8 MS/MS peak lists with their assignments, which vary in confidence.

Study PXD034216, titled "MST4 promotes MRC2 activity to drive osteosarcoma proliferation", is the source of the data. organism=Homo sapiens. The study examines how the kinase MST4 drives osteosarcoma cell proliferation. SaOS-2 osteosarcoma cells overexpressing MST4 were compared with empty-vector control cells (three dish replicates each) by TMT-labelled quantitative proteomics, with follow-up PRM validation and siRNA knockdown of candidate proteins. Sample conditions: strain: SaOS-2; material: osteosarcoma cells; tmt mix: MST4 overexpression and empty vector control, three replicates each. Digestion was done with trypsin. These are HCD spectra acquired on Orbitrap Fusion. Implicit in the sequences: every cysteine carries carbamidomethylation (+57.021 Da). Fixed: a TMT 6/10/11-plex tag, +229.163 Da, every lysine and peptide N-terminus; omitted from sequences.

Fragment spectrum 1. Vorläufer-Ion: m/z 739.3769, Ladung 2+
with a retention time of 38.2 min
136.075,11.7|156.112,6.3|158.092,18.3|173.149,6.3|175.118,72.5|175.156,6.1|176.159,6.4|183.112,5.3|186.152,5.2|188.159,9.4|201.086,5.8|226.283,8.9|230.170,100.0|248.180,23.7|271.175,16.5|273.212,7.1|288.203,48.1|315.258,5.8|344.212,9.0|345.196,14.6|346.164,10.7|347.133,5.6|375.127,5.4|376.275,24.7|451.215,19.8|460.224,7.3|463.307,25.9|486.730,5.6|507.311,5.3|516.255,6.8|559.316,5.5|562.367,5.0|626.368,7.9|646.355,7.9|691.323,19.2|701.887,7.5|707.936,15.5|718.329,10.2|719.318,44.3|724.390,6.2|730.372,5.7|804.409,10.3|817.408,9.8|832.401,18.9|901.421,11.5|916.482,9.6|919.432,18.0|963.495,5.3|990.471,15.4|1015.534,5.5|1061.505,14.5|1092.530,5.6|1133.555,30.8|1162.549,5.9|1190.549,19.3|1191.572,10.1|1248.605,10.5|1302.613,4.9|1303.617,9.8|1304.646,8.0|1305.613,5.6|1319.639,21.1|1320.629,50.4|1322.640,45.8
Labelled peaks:
* 175.12 = y1
* 288.20 = y2
* 559.32 = y5
* 646.36 = y6
* 1133.56 = y11
* 345.20 = b1
* 719.32 = b5
* 832.40 = b6
* 919.43 = b7
* 990.47 = b8
* 1061.51 = b9
* 1190.55 = b10
* 158.09 = y1-NH3
* 271.18 = y2-NH3
* 901.42 = b7-H2O
* 691.32 = a5
* 804.41 = a6
* 1162.55 = a10
* 730.37 = parent-H2O 2+
* 375.13 = int. GN(-nh3)GY
* 136.08 = Imm-Y
* 230.17 = intact tag
Likeliest peptide: DGN(-nh3)GYISAAELR
Probability correct: 55%
Observed mass: 1476.739 Da

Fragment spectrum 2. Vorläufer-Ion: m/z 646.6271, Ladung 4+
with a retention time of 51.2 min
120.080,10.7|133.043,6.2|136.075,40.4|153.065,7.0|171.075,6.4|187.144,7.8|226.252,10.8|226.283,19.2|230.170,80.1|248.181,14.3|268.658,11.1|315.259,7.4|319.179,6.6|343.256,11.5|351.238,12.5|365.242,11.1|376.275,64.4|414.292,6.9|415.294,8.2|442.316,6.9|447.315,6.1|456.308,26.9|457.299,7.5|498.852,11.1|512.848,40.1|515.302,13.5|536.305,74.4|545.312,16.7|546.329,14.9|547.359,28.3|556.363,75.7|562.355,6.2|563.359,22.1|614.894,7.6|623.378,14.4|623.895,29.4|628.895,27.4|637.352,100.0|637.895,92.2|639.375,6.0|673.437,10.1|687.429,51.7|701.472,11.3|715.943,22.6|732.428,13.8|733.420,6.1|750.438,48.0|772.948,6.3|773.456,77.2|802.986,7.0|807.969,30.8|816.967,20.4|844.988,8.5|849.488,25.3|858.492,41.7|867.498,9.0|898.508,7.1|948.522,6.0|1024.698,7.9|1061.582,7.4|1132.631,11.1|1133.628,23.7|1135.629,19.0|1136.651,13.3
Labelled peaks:
* 376.28 = y1
* 536.31 = y2
* 268.66 = y2 2+
* 637.35 = y3
* 319.18 = y3 2+
* 750.44 = y4
* 701.47 = b2
* 351.24 = b2 2+
* 456.31 = b4 2+
* 1024.70 = b5
* 512.85 = b5 2+
* 556.36 = b6 2+
* 637.90 = b7 2+
* 687.43 = b8 2+
* 715.94 = b9 2+
* 773.46 = b10 2+
* 816.97 = b11 2+
* 867.50 = b12 2+
* 732.43 = y4-H2O
* 733.42 = y4-NH3
* 547.36 = b6-H2O 2+
* 628.90 = b7-H2O 2+
* 807.97 = b11-H2O 2+
* 858.49 = b12-H2O 2+
* 133.04 = Imm-C(cam)
* 136.08 = Imm-Y
* 230.17 = intact tag
Likeliest peptide: NKPLISYVGDSTVLTCK as its M+1 isotope
Probability correct: 99%
Chemical formula: C107[13C]12H199N24[15N]3O33S; Cleavages seen: 14 of 16; Source protein: Embigin (EMB, Q6PCB8); Observed mass: 2582.479 Da (M+1 peak)

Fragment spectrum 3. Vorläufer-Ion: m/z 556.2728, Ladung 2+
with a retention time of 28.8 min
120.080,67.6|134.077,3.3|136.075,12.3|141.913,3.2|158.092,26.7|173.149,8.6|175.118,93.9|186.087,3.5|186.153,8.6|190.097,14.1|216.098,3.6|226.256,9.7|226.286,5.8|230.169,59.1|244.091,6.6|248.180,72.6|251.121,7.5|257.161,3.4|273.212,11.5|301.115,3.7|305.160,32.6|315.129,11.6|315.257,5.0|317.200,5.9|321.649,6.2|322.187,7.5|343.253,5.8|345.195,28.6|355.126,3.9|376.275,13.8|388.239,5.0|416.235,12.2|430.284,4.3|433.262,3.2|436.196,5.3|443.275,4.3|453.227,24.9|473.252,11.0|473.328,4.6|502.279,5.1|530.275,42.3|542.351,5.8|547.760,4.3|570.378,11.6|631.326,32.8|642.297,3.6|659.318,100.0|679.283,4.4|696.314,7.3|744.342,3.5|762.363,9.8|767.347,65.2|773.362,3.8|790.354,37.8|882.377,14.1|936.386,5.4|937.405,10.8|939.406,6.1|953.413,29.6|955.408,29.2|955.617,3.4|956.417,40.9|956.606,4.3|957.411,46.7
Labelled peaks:
* 175.12 = y1
* 322.19 = y2
* 453.23 = y3
* 696.31 = y5
* 767.35 = y6
* 345.20 = b1
* 416.24 = b2
* 530.28 = b3
* 659.32 = b4
* 790.35 = b5
* 158.09 = y1-NH3
* 305.16 = y2-NH3
* 436.20 = y3-NH3
* 679.28 = y5-NH3
* 642.30 = b4-NH3
* 317.20 = a1
* 388.24 = a2
* 502.28 = a3
* 631.33 = a4
* 762.36 = a5
* 547.76 = parent-NH3 2+
* 186.09 = int. AN
* 216.10 = int. NE-CO
* 244.09 = int. NE
* 315.13 = int. ANE
* 120.08 = Imm-F
* 230.17 = intact tag
Likeliest peptide: N(deam)ANEMFR
Probability correct: 99%
Chemical formula: C44[13C]4H75N12[15N]O15S; Precursor error: -1.8 ppm; Cleavages seen: 6 of 6; Source protein: Cytoplasmic dynein 1 heavy chain 1 (DYNC1H1, Q14204); Observed mass: 1110.531 Da

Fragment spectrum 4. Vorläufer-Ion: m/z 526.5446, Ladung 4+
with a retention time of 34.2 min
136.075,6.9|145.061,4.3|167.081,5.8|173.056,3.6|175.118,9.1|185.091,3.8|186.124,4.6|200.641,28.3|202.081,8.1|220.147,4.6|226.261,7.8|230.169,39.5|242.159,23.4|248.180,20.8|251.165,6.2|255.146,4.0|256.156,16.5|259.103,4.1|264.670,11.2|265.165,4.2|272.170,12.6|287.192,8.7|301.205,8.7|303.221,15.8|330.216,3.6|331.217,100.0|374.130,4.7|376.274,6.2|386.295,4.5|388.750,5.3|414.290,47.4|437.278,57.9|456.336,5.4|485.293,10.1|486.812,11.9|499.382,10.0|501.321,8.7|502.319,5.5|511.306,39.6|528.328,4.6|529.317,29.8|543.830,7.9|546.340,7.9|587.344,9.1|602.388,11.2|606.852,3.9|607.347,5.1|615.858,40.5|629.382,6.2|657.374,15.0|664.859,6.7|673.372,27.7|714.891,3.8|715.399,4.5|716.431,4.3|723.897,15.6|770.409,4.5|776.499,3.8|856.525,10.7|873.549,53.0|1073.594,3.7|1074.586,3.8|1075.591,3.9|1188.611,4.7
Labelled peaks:
* 175.12 = y1
* 272.17 = y2
* 776.50 = y4
* 388.75 = y4 2+
* 873.55 = y5
* 437.28 = y5 2+
* 486.81 = y6 2+
* 543.83 = y7 2+
* 587.34 = y8 2+
* 615.86 = y9 2+
* 673.37 = y10 2+
* 723.90 = y11 2+
* 331.22 = b1
* 529.32 = b3
* 657.37 = b4
* 255.15 = y2-NH3
* 856.53 = y5-NH3
* 606.85 = y9-H2O 2+
* 607.35 = y9-NH3 2+
* 664.86 = y10-NH3 2+
* 714.89 = y11-H2O 2+
* 511.31 = b3-H2O
* 303.22 = a1
* 501.32 = a3
* 629.38 = a4
* 145.06 = int. GS
* 173.06 = int. N(deam)G
* 202.08 = int. SN
* 259.10 = int. GSN
* 374.13 = int. N(deam)GSN
* 602.39 = int. PFK
* 230.17 = intact tag
* 715.40 = y11-H2O 2+ 13C
Likeliest peptide: TPTQTN(deam)GSNVPFKPR
Probability correct: 90%
Chemical formula: C87[13C]8H153N23[15N]2O28; Precursor error: -1.6 ppm; Cleavages seen: 12 of 14; Source protein: General transcription factor II-I (GTF2I, P78347); Observed mass: 2102.149 Da

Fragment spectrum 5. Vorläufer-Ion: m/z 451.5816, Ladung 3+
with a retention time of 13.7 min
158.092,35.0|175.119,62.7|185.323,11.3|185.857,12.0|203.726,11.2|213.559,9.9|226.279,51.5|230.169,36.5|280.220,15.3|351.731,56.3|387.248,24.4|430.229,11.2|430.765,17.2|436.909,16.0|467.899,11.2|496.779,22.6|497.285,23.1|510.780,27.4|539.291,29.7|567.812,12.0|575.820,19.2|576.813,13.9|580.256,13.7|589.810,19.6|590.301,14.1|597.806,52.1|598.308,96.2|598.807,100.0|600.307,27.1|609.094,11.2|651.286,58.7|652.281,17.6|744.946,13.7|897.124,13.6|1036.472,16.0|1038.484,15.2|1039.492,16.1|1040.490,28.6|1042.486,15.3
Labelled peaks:
* 175.12 = y1
* 580.26 = y5
* 651.29 = y6
* 351.73 = b2 2+
* 387.25 = b3 2+
* 430.77 = b4 2+
* 510.78 = b5 2+
* 539.29 = b6 2+
* 589.81 = b7 2+
* 158.09 = y1-NH3
* 230.17 = intact tag
Likeliest peptide: KN(deam)ASCGTR
Probability correct: 99%
Chemical formula: C49[13C]8H99N15[15N]2O18S; Precursor error: -4.0 ppm; Cleavages seen: 6 of 7; Source protein: Protein transport protein Sec61 subunit beta (SEC61B, P60468); Observed mass: 1351.723 Da

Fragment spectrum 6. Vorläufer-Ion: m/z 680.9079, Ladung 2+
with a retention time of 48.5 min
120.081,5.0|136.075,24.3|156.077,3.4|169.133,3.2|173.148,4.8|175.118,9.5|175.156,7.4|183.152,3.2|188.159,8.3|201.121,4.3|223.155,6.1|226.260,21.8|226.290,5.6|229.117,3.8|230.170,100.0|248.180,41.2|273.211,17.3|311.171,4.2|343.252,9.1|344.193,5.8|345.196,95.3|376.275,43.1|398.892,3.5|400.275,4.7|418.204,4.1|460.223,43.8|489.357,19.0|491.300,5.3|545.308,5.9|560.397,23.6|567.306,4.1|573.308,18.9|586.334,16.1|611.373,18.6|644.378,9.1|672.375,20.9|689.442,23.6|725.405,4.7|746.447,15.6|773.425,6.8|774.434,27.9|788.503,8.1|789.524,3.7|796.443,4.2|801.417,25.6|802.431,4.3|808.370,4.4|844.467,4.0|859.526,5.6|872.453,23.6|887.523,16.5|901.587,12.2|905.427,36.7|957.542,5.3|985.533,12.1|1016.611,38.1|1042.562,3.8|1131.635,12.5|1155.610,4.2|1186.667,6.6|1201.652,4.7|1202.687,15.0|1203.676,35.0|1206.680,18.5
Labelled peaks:
* 376.28 = y1
* 489.36 = y2
* 560.40 = y3
* 689.44 = y4
* 788.50 = y5
* 901.59 = y6
* 1016.61 = y7
* 345.20 = b1
* 460.22 = b2
* 573.31 = b3
* 672.38 = b4
* 801.42 = b5
* 872.45 = b6
* 985.53 = b7
* 545.31 = a3
* 644.38 = a4
* 773.43 = a5
* 957.54 = a7
* 201.12 = int. DL-CO
* 229.12 = int. DL
* 230.17 = intact tag
Likeliest peptide: N(deam)DLVEALK
Probability correct: 99%
Chemical formula: C55[13C]8H107N11[15N]2O19; Precursor error: -0.2 ppm; Cleavages seen: 7 of 7; Source protein: F-actin-capping protein subunit beta (CAPZB, P47756); Observed mass: 1359.801 Da

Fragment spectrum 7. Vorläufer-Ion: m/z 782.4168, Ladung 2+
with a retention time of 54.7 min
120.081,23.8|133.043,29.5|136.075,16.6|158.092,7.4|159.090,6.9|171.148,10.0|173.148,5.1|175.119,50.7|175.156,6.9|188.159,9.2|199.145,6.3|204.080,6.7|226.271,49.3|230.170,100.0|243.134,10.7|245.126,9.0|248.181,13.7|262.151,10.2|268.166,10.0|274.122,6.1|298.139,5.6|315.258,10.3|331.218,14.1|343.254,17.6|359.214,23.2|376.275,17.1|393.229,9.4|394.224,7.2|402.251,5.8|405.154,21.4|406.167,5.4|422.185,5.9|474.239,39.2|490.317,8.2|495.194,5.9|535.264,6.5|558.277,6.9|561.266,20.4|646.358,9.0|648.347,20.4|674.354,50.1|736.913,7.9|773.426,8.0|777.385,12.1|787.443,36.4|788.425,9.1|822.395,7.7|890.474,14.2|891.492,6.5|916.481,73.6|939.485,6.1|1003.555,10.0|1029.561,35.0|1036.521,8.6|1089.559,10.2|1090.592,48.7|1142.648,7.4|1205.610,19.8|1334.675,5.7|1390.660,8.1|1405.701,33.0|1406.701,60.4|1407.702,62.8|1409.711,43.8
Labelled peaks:
* 175.12 = y1
* 262.15 = y2
* 422.19 = y3
* 535.26 = y4
* 648.35 = y5
* 777.39 = y6
* 890.47 = y7
* 1003.56 = y8
* 1090.59 = y9
* 1205.61 = y10
* 359.21 = b1
* 474.24 = b2
* 561.27 = b3
* 674.35 = b4
* 787.44 = b5
* 916.48 = b6
* 1029.56 = b7
* 1142.65 = b8
* 158.09 = y1-NH3
* 245.13 = y2-NH3
* 405.15 = y3-NH3
* 331.22 = a1
* 646.36 = a4
* 243.13 = int. IE
* 274.12 = int. IC
* 133.04 = Imm-C(cam)
* 230.17 = intact tag
Likeliest peptide: EDSLIEIICSR
Probability correct: 99%
Chemical formula: C63[13C]4H115N16[15N]O23S; Precursor error: +0.9 ppm; Cleavages seen: 10 of 10; Observed mass: 1562.819 Da

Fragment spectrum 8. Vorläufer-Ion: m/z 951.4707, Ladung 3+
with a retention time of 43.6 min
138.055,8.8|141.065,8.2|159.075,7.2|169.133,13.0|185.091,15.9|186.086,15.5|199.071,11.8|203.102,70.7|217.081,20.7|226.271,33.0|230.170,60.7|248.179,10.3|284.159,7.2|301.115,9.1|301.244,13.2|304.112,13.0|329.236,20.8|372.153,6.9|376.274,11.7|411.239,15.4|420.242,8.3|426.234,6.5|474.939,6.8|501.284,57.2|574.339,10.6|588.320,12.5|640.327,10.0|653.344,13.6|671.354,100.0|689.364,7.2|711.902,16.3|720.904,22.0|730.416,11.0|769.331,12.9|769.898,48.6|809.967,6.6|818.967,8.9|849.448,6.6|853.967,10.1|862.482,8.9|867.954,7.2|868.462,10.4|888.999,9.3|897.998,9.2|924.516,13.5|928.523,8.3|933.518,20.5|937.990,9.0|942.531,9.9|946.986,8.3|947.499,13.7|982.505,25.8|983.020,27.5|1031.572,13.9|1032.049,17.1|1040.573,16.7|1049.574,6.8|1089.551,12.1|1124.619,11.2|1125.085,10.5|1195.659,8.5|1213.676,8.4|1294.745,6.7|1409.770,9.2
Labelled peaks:
* 203.10 = y2
* 329.24 = b1
* 501.28 = b3
* 588.32 = b4
* 769.33 = b5
* 769.90 = b10 2+
* 867.95 = b12 2+
* 946.99 = b14 2+
* 982.51 = b15 2+
* 1032.05 = b16 2+
* 1089.55 = b17 2+
* 1125.09 = b18 2+
* 185.09 = y2-H2O
* 671.35 = b5-H3PO4
* 720.90 = b10-H3PO4 2+
* 818.97 = b12-H3PO4 2+
* 862.48 = b13-H3PO4 2+
* 898.00 = b14-H3PO4 2+
* 937.99 = b14-H2O 2+
* 933.52 = b15-H3PO4 2+
* 1040.57 = b17-H3PO4 2+
* 301.24 = a1
* 141.07 = int. SA-H2O
* 159.08 = int. SA
* 186.09 = int. AN
* 199.07 = int. SE-H2O
* 217.08 = int. SE
* 284.16 = int. PVS
* 301.12 = int. DAN
* 304.11 = int. SES
* 372.15 = int. DANA
* 426.23 = int. PVSAA
* 574.34 = int. SEK
* 230.17 = intact tag
* 868.46 = b12 2+ 13C
Likeliest peptide: VGDST(ph)PVSEKPVSAAVDANASESP
Probability correct: 75%
Lower-ranked matches: VGDSTPVS(ph)EKPVSAAVDANASESP, probability 20%
Source protein: Golgi reassembly-stacking protein 2 (GORASP2, Q9H8Y8); Observed mass: 2851.390 Da